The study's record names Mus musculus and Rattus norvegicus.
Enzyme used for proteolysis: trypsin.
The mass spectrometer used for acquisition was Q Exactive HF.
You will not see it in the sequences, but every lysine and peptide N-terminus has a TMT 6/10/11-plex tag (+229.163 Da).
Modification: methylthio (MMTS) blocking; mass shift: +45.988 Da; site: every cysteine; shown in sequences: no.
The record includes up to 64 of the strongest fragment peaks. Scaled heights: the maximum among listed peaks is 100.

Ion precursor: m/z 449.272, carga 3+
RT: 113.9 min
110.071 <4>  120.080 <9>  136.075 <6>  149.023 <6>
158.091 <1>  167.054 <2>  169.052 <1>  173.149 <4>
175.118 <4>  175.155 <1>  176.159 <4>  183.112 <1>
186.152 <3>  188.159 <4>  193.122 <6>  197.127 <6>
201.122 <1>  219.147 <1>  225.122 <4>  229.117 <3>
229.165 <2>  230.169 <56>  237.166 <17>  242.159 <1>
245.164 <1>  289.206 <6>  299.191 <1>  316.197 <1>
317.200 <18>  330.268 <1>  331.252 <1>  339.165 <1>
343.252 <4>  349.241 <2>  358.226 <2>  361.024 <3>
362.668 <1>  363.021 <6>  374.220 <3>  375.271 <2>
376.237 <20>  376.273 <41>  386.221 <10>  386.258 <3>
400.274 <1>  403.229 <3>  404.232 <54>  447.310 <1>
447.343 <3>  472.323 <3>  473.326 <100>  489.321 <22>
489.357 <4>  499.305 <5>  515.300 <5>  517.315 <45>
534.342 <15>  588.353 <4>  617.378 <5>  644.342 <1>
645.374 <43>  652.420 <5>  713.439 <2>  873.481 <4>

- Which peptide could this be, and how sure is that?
  1) SSLQLDPK | 99%

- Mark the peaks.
  183.11 -> int. SL-H2O; 201.12 -> int. SL; 229.12 -> int. LD; 230.17 -> tag ion; 237.17 -> y2++; 289.21 -> a1; 317.20 -> b1; 376.24 -> a2; 376.27 -> y1; 386.22 -> b2-H2O; 404.23 -> b2; 473.33 -> y2; 489.32 -> a3; 499.31 -> b3-H2O; 517.32 -> b3; 588.35 -> y3; 617.38 -> a4; 645.37 -> b4; 873.48 -> b6